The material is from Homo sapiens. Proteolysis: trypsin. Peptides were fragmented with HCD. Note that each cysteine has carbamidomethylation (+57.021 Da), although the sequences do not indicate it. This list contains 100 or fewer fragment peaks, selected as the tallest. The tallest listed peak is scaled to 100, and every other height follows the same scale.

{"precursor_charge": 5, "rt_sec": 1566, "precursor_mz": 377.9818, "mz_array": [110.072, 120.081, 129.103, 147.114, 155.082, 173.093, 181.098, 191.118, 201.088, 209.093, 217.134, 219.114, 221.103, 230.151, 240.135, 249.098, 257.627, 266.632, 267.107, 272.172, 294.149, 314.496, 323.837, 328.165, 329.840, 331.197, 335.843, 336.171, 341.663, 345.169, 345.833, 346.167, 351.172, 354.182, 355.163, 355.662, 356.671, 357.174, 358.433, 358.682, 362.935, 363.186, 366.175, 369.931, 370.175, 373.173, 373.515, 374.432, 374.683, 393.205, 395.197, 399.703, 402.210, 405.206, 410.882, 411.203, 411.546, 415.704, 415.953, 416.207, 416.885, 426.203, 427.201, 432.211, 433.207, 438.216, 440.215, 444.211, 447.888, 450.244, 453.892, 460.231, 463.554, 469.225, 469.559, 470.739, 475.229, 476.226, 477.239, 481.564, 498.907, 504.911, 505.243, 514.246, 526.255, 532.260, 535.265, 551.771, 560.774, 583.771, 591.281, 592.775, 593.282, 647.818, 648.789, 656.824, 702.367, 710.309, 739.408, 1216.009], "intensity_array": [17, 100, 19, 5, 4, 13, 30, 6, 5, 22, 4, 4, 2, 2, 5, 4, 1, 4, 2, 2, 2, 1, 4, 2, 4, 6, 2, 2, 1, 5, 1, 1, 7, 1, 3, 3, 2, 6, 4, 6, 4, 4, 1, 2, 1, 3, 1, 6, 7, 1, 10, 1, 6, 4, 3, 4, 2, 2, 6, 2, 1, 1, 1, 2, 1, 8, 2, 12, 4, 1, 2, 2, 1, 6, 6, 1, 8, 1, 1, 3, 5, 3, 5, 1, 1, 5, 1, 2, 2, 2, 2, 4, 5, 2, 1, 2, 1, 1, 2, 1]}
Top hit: EPFAEKDEHTGIHTM[Oxidation]K
Estimated probability: 0.99
Close rivals: n/a
Mods: oxidation on M15
Precursor mass error: +2.6 ppm
Explained intensity: 57%
Bond coverage: 10 of 15
Source protein: Protein FAM9A (FAM9A, Q8IZU1)
Neutral mass: 1884.873 Da
Residues the ladder does not order: E1-F3, A4-E5, K6-D7, G11-I12
Peak annotations:
110.07: imm(H)
120.08: imm(F)
129.10: y1-H2O
147.11: y1
173.09: int(AE-CO)
191.12: int(FA-CO)
201.09: int(AE)
209.09: b2-H2O
219.11: int(FA)
230.15: y2-CH4SO
257.63: y4-H2O²⁺
266.63: y4²⁺
294.15: y2
331.20: y3-CH4SO
355.16: int(EKD-H2O)
357.17: y9³⁺
373.17: int(EKD)
393.21: y7-H2O²⁺
395.20: y3
402.21: y7²⁺
427.20: b4-H2O
438.22: y11³⁺
444.21: int(AEKD)
470.74: y8²⁺
504.91: y13³⁺
505.24: y13³⁺ iso1
514.25: y4-H2O
526.26: y9-H2O²⁺
532.26: y4
535.27: y9²⁺
583.77: y10-H2O²⁺
592.78: b10²⁺
647.82: y11-H2O²⁺
656.82: y11²⁺
702.37: y6